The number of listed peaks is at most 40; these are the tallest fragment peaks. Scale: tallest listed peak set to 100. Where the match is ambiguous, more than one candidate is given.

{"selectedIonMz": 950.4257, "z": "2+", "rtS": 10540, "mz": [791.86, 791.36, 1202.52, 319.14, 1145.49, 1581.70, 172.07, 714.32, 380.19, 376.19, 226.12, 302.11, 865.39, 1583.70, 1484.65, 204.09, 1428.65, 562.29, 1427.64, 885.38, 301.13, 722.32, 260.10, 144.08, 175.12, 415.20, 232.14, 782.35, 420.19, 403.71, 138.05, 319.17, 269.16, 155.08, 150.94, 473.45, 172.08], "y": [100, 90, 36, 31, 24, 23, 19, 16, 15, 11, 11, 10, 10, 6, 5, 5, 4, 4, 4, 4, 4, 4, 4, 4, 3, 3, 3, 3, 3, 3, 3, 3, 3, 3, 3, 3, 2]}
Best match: NGFPGPQGPYYC[+57.0215]SVGSGR
Est. probability: 99%
Mods: carbamidomethylation on C12; Calculated mass: 1898.8370 Da; Explained intensity: 90%; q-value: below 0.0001; Observed mass: 1898.837 Da; Order not shown by the fragments: N1-G2, P6-Q7, P9-Y10, S13-V14
Matched peaks: a2 (144.08), int(PG) (155.08), b2 (172.07), y1 (175.12), int(PQ) (226.12), y2 (232.14), b3-H2O (301.13), b3-NH3 (302.11), b3 (319.14), y3 (319.17), y4 (376.19), int(PGPQ) (380.19), y6 (562.29), y13(2+) (714.32), y7 (722.32), y15-H2O(2+) (782.35), y15(2+) (791.36), y15(2+) iso1 (791.86), y8 (885.38), y10 (1145.49), y11 (1202.52), y13 (1427.64), y13 iso1 (1428.65), y14 (1484.65), b15 (1581.70)

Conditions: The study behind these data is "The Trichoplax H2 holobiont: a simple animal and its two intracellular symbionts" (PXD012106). Sampled organism(s): Trichoplax sp. H2. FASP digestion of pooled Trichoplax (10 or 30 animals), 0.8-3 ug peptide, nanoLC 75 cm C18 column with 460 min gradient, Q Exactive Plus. Conditions of this sample: material: whole animals. Cleaved with trypsin. Method used for fragmentation: HCD.